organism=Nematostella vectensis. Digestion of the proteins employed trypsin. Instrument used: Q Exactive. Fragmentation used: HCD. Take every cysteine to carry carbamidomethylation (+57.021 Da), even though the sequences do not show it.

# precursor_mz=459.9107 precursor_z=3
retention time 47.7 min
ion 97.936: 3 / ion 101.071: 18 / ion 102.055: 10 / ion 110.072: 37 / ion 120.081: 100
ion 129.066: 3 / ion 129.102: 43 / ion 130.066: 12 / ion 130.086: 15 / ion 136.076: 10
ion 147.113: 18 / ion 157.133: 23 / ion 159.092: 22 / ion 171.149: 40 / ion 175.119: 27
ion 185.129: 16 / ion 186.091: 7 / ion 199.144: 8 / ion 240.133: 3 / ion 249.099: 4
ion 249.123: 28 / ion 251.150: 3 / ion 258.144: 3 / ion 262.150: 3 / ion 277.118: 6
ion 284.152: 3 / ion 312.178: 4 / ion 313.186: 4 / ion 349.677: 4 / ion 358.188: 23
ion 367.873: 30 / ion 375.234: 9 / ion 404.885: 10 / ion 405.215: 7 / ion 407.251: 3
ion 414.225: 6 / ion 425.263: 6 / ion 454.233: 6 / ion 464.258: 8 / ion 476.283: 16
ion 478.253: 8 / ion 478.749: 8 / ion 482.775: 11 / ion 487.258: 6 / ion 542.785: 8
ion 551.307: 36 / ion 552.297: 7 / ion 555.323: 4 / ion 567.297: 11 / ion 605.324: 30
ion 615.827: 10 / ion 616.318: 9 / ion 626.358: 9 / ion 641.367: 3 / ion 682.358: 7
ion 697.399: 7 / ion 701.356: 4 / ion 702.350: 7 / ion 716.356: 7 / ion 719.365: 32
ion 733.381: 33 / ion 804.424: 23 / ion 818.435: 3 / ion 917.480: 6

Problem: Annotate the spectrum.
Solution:
* 147.113 = y1 +K
* 482.775 = y7^2
* 551.307 = y8^2 +H
* 367.873 = y8^3
* 615.827 = y9^2 +E
* 277.118 = b2 +FE
* 917.480 = b7
* 616.318 = b9^2 +WQ
* 129.102 = y1-H2O
* 130.086 = y1-NH3
* 258.144 = y2-NH3
* 249.123 = a2
* 454.233 = prec-NH3^3
* 407.251 = int. HLR
* 101.071 = immonium Q
* 102.055 = immonium E
* 110.072 = immonium H
* 120.081 = immonium F
* 159.092 = immonium W

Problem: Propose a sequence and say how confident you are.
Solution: {"FEHLRPHWQK": "99%"}